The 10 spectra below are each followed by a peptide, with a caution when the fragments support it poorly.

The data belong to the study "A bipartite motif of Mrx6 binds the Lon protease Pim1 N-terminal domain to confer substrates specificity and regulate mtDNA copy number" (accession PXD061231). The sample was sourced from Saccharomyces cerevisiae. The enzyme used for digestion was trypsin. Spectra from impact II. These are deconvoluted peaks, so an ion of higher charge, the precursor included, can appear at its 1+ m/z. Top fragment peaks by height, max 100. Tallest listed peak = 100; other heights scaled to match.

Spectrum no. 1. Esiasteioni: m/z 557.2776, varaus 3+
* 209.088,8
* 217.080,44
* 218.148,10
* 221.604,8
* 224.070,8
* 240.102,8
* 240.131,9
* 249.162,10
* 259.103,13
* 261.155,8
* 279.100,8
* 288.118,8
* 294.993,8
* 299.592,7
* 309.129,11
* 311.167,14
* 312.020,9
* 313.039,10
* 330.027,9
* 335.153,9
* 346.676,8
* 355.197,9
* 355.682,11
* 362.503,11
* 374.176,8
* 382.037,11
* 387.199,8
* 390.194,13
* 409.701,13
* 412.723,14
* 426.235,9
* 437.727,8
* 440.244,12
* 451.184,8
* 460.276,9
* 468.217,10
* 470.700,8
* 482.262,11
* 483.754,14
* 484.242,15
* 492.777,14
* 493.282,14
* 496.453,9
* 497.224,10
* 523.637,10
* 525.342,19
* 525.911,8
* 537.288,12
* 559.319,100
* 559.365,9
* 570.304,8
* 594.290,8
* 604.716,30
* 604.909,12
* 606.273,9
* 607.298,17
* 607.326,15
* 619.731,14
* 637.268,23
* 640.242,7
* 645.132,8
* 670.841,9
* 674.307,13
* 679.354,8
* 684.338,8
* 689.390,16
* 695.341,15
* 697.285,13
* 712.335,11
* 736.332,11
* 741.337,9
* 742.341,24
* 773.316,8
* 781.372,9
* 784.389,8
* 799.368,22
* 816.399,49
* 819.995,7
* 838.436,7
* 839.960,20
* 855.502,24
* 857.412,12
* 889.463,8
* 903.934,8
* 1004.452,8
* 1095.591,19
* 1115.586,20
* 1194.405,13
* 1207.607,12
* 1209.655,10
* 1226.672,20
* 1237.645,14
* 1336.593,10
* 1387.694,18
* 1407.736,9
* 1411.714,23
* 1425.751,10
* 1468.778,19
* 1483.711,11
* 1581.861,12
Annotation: 218.148 y2 +AK, 460.276 y4 +EL, 497.224 y9++, 606.273 y11++ +FA, 483.754 b9++
Candidate peptides:
  RSKSFAGMTDEELAK (25%)

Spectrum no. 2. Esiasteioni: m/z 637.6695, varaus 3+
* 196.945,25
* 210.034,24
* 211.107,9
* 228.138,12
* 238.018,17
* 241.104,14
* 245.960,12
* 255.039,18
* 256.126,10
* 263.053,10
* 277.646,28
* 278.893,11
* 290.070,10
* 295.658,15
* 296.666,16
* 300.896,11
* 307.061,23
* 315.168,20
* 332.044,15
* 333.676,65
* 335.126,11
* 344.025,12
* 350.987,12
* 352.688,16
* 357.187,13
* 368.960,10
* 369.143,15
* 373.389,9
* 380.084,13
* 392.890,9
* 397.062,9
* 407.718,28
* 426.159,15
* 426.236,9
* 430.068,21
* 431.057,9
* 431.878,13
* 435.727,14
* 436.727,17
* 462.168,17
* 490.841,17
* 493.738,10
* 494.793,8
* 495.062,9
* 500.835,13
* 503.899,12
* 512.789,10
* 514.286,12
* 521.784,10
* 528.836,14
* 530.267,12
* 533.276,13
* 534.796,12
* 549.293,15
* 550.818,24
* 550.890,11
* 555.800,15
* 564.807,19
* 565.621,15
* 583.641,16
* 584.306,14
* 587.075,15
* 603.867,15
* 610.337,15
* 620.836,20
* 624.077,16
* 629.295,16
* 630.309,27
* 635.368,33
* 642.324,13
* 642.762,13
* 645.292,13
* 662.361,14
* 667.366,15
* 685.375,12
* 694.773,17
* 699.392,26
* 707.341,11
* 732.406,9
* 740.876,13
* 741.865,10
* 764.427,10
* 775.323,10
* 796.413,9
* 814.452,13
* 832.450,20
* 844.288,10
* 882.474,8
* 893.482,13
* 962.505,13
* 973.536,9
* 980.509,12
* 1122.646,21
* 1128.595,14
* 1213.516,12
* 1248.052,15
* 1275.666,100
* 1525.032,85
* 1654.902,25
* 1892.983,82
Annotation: 796.413 y14++, 645.292 b6, 435.727 b8++ +PK, 740.876 b13++
Candidate peptides:
  VGYPNNPKTIVC(+57.02)HINGK (40%)

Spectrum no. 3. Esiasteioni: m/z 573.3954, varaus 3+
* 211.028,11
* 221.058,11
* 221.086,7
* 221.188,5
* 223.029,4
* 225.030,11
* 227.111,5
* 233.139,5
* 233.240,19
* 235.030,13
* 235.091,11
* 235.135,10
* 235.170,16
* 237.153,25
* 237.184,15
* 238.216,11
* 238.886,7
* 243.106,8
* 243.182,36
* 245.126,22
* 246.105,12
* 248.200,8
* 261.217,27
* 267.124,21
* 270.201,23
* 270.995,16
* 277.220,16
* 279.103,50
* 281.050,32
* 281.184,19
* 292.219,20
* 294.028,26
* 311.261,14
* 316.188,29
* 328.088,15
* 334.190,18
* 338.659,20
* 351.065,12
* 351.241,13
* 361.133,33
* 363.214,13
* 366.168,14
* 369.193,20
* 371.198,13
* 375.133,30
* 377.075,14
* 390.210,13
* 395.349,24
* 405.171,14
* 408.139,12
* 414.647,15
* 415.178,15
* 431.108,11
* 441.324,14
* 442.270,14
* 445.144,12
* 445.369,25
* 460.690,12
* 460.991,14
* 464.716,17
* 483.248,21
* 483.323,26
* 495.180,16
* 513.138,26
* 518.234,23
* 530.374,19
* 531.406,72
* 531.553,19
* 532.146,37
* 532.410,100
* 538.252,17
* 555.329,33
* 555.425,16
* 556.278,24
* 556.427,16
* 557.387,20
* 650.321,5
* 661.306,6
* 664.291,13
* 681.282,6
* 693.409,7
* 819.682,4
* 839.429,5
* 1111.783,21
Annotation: -
Candidate peptides: unassigned

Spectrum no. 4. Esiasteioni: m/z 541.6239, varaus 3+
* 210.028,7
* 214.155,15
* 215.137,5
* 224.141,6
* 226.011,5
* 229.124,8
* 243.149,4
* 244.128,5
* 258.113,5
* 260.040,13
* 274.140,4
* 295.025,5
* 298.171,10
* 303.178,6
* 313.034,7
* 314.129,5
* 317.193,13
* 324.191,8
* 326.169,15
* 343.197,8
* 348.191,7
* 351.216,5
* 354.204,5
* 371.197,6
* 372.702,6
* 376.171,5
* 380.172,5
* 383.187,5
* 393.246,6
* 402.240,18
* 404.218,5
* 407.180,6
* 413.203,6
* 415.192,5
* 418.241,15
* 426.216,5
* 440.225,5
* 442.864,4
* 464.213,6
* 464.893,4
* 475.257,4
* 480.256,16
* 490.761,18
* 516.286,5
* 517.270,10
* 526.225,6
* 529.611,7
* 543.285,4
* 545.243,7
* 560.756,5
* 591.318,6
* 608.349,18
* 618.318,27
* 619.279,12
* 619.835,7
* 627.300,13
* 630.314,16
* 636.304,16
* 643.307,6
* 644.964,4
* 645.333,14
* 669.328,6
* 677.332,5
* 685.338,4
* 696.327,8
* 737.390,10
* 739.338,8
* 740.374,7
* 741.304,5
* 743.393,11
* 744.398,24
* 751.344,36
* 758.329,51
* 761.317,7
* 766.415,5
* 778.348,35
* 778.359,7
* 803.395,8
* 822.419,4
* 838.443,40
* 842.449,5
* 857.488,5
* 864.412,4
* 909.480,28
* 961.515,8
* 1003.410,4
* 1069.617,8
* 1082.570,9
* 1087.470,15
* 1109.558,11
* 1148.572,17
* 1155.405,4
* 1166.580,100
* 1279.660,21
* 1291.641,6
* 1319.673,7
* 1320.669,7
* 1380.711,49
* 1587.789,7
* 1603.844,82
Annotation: 480.256 y4, 608.349 y5 +K, 737.390 y6 +E, 838.443 y7 +T, 909.480 y8 +A, 490.761 y9++ +A, 1109.558 y10 +E, 1166.580 y11 +G, 1279.660 y12 +I, 1380.711 y13 +T, 343.197 b3 +QIT, 1148.572 y11-H2O, 224.141 b2-H2O, 326.169 b3-NH3, 766.415 b8-H2O, 214.155 a2, 244.128 internal-AAT
Candidate peptides:
  QITIGEAATEKGFTR isolated at M+1 (90%)
Theoretical neutral mass: 1620.8471 Da

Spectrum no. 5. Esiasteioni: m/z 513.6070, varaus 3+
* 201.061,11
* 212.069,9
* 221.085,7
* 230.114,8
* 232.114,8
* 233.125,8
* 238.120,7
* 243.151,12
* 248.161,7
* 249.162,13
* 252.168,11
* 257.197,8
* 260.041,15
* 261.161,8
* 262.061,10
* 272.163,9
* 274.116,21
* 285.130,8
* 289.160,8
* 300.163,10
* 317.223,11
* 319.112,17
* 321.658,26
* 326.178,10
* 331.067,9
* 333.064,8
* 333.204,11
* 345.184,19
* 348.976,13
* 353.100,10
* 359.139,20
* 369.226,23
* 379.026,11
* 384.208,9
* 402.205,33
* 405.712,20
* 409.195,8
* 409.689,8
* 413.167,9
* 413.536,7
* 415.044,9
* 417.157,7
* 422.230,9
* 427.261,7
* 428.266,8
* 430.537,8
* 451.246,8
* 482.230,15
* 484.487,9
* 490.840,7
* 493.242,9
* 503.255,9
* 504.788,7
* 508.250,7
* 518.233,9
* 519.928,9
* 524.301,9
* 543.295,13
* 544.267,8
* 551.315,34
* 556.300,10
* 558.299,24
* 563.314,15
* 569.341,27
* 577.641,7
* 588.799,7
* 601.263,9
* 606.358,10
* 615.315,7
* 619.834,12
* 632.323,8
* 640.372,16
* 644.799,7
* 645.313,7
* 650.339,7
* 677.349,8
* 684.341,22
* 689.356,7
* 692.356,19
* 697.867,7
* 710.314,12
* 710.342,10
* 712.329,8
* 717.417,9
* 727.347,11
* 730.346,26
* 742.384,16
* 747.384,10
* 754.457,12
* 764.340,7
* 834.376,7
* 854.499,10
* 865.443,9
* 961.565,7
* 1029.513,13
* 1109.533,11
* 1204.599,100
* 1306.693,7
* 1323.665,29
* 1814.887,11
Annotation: -
Candidate peptides: none found

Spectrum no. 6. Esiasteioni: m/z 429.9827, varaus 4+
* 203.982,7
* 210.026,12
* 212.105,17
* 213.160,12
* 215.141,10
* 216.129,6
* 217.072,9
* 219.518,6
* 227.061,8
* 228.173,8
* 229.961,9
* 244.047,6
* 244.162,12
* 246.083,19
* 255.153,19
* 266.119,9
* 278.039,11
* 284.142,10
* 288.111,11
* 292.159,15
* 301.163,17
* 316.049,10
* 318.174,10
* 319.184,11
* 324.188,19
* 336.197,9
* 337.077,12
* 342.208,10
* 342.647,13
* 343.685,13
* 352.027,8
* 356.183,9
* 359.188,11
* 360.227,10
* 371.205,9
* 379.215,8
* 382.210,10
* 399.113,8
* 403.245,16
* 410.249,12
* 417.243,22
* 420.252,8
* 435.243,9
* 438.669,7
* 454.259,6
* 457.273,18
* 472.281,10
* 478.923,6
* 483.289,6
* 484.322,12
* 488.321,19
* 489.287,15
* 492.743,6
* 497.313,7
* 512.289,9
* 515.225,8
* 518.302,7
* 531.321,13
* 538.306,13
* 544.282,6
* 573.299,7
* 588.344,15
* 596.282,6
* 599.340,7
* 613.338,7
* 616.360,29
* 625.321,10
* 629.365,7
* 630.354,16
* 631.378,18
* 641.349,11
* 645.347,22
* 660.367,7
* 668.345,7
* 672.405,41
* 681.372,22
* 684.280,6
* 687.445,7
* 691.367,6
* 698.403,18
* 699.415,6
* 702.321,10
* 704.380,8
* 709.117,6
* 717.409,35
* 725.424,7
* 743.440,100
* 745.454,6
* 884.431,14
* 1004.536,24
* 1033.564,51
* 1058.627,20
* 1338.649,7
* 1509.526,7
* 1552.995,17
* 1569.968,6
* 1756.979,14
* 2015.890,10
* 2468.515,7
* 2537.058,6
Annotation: -
Candidate peptides: no confident match

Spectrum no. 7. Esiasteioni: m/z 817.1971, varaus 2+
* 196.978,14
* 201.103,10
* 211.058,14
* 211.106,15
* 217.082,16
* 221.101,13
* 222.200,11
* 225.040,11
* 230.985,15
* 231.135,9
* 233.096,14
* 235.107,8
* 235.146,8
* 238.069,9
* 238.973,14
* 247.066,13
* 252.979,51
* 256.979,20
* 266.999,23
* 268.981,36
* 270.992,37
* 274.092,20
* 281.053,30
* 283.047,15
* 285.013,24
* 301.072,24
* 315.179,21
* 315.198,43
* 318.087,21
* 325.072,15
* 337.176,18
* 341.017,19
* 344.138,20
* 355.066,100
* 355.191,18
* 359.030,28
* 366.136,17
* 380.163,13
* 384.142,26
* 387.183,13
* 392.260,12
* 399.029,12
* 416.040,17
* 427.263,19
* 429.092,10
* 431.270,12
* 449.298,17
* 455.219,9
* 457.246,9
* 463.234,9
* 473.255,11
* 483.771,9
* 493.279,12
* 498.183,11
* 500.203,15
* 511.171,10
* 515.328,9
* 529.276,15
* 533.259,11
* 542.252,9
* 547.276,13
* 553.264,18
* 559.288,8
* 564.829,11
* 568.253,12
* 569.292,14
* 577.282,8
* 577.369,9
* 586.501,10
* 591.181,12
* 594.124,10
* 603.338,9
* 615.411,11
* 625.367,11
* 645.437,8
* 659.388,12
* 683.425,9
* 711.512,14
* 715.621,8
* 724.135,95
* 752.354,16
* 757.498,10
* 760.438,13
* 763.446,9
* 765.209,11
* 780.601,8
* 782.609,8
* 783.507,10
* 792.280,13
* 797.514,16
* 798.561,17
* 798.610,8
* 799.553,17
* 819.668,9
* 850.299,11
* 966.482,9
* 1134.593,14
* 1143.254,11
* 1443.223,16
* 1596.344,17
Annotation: -
Candidate peptides: unknown

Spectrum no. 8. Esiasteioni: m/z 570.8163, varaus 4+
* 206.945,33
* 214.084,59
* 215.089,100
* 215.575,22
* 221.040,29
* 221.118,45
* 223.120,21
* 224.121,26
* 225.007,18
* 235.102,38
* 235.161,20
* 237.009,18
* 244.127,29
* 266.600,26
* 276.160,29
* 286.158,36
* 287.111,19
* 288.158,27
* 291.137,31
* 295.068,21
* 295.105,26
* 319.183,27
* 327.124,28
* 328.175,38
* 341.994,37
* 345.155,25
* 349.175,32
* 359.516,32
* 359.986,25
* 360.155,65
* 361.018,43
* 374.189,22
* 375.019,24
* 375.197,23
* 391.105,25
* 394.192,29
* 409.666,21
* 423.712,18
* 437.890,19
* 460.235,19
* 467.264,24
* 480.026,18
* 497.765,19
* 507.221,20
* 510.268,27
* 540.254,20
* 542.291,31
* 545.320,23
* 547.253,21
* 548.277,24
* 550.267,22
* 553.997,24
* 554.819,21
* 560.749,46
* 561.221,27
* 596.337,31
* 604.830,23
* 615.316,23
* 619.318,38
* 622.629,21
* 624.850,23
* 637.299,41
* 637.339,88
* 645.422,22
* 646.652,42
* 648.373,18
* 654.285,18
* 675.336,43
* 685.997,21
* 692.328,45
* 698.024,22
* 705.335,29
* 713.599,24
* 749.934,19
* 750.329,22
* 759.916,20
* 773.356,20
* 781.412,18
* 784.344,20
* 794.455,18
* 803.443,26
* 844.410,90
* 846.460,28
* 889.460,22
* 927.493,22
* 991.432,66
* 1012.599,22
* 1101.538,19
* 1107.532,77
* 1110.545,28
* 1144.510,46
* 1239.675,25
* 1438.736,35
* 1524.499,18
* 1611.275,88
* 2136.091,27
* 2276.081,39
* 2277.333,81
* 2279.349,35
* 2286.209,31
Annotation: 375.197 y3 +NNK, 675.336 y6 +SNV, 460.235 y8++ +PF, 624.850 b11++, 803.443 b14++ +LPF, 244.127 y2-NH3, 794.455 b14-H2O++
Candidate peptides:
  SITKPYPYKGLLPFSNVNNK (50%)

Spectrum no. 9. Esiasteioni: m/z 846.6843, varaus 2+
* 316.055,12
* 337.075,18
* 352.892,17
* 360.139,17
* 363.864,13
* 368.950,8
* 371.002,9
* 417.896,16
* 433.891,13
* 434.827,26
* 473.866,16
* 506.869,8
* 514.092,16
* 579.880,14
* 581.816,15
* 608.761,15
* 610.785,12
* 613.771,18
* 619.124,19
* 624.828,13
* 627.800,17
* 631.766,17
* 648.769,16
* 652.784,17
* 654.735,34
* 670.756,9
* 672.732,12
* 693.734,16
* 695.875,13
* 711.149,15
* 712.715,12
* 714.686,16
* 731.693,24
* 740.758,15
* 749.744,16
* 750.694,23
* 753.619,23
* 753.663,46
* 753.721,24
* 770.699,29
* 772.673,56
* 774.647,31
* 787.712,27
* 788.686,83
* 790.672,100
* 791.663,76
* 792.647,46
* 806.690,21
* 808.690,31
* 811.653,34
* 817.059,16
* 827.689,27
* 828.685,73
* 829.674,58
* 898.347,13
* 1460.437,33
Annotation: -
Candidate peptides: not identified

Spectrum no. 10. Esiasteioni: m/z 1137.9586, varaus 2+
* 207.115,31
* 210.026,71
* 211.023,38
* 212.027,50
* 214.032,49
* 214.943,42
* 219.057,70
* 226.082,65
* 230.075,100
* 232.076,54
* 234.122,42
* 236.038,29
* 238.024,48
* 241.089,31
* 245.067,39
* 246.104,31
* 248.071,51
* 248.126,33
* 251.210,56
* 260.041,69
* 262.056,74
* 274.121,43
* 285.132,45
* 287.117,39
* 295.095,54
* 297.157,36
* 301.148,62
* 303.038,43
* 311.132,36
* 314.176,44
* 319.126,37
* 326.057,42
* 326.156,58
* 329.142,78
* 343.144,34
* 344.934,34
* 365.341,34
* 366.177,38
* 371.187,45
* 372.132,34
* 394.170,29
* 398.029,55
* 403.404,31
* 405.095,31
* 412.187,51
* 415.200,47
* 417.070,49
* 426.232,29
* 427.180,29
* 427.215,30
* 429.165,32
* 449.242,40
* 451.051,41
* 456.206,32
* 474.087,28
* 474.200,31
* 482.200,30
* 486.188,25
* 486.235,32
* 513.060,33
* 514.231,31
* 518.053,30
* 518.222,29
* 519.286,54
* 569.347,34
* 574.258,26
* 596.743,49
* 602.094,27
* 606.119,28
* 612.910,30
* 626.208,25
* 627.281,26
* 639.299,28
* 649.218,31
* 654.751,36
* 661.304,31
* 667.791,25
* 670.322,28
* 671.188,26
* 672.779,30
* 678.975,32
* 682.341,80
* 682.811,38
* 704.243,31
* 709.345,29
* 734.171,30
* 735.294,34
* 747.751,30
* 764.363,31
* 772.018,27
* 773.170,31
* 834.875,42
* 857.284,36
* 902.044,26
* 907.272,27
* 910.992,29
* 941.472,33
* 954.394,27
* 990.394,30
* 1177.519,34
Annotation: -
Candidate peptides: no confident match